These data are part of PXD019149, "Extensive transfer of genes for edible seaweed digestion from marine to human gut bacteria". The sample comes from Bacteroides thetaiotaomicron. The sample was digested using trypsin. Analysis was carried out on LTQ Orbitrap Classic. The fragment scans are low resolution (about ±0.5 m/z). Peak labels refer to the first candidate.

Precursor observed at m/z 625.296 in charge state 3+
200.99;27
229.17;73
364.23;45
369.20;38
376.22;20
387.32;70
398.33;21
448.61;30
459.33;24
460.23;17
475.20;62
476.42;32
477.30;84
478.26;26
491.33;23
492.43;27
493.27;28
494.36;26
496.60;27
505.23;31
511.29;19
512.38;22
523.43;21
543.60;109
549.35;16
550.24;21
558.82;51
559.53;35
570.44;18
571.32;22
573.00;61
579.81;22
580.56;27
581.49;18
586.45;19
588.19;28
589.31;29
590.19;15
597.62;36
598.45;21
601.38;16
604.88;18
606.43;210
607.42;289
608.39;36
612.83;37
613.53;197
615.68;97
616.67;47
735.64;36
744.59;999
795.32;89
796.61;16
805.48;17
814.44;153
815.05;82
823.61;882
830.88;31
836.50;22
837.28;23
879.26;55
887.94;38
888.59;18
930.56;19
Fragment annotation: y10(2+) = 573.00; y13(2+) +PMD = 744.59; y15(2+) +GT = 823.61; y16(2+) +E = 887.94; b2 +VE = 229.17; b4 +GT = 387.32; y15-18(2+) = 814.44; b4-18 = 369.20; y15-18(3+) or y5-18 = 543.60; y7 or y14(2+) = 795.32
Top hit: VEGTPMDFTTPHTVGER
Confidence in the match: confident
Modifications: none
Elemental formula: C80H124N22O28S
Matched intensity: 53%
Bonds covered: 4 of 16
Organism: Bacteroides thetaiotaomicron